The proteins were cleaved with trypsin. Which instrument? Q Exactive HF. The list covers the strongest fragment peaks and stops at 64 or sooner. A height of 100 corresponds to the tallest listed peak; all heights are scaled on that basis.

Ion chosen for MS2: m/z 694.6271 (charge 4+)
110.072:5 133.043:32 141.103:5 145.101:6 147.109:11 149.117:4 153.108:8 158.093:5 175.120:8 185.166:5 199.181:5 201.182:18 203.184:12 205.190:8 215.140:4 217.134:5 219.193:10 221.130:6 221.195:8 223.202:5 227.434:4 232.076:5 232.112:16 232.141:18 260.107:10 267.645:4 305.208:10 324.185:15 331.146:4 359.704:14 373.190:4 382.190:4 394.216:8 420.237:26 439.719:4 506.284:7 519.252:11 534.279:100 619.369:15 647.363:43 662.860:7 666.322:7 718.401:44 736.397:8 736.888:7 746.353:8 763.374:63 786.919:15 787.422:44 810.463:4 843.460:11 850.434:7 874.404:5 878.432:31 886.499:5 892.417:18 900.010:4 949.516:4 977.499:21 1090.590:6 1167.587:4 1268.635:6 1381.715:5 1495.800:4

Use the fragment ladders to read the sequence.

The precursor ion (m/z 694.6271, charge 4+) has a neutral mass of 2774.479 Da.

The y ladder begins at 19.018 (water plus a proton) and is read from the C-terminus:
y1 175.120: +156.102 = R
y2 232.141: +57.021 = G
y? 519.252: +287.111 = tentatively T + W, order unknown
y? 666.322: +147.070 = F
y? 763.374: +97.052 = P
y? 892.417: +129.043 = E
What remains between the final y ion and the whole peptide (MH+)? 1883.07 = a stretch that the mass alone does not identify

b ladder, read from the N-terminal end, beginning with a proton (1.007):
b1 420.237: +419.230 = D with the terminal +304.21
b2 534.279: +114.042 = N
b3 647.363: +113.084 = L/I
b4 718.401: +71.038 = A
b5 878.432: +160.031 = C(+57.02)
b6 977.499: +99.067 = V
b7 1090.590: +113.091 = L/I

Joining the ladders at b 1090.590 and y 892.417: 793.49 = a stretch that the mass alone does not identify

Result: [iTRAQ8plex]-DNLAC[Carbamidomethyl]VL[793.49 Da]EPF[287.111 Da]GR, incomplete where a mass is shown. Mass does not tell L from I, so L stands for either.

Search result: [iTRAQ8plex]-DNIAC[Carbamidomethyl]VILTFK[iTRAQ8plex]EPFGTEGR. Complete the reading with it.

The gap of 793.49 is LTFK[iTRAQ8plex], calculated 793.500.
The gap of 287.111 is GTE, calculated 287.112.
Calculated mass 2774.489 Da; observed 2774.479 Da.

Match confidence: 99%
Peaks accounted for: [(175.120, "y1"), (232.141, "y2"), (519.252, "y5"), (666.322, "y6"), (763.374, "y7"), (382.190, "y7 2+"), (892.417, "y8"), (662.860, "y9 2+"), (736.397, "y10 2+"), (786.919, "y11 2+"), (843.460, "y12 2+"), (900.010, "y13 2+"), (420.237, "b1"), (534.279, "b2"), (647.363, "b3"), (718.401, "b4"), (878.432, "b5"), (977.499, "b6"), (1090.590, "b7"), (158.093, "y1-NH3"), (746.353, "y7-NH3"), (373.190, "y7-H2O 2+"), (874.404, "y8-H2O"), (506.284, "a2"), (619.369, "a3"), (850.434, "a5"), (215.140, "LT internal"), (232.076, "AC[Carbamidomethyl] internal"), (232.112, "C[Carbamidomethyl]V-CO internal"), (260.107, "C[Carbamidomethyl]V internal"), (331.146, "AC[Carbamidomethyl]V internal"), (810.463, "TFK[iTRAQ8plex]E internal"), (133.043, "immonium C(cam)")]